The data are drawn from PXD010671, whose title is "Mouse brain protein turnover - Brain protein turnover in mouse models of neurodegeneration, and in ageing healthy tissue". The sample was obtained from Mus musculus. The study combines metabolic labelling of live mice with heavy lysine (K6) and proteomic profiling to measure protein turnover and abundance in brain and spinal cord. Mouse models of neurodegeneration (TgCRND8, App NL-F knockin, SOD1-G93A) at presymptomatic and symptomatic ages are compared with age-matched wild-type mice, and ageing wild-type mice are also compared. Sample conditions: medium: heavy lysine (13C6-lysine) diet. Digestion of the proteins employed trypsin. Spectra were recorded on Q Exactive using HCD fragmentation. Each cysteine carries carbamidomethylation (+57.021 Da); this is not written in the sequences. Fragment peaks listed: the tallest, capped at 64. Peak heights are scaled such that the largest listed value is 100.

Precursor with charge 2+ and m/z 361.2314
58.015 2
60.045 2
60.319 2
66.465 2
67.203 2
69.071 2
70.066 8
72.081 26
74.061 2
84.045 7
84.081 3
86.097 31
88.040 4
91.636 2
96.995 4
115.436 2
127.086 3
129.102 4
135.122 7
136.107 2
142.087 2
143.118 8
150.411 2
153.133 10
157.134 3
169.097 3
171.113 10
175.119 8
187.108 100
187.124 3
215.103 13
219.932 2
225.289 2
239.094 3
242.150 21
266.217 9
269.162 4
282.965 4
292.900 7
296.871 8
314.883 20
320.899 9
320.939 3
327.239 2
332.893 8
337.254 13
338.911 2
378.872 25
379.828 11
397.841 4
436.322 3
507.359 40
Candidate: DVAVAIK(+6.02)
Match confidence: 98%
Close rivals: n/a
PTMs: a heavy SILAC label on K7
Elemental formula: C26[13C]6H58N8O10
Matched intensity: 62%
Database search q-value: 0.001
Measured neutral mass: 720.448 Da
Peak assignments: 187.11 [a2+]; 507.36 [y5+]; 86.10 [imm L/I]; 72.08 [imm V]; 242.15 [int(AVA)]; 215.10 [b2+]; 337.25 [y3+]; 171.11 [int(VA)]; 153.13 [y1+]; 266.22 [y2+]; 143.12 [int(VA-CO)]; 135.12 [y1-H2O+]; 88.04 [a1+]; 436.32 [y4+]; 136.11 [y1-NH3+]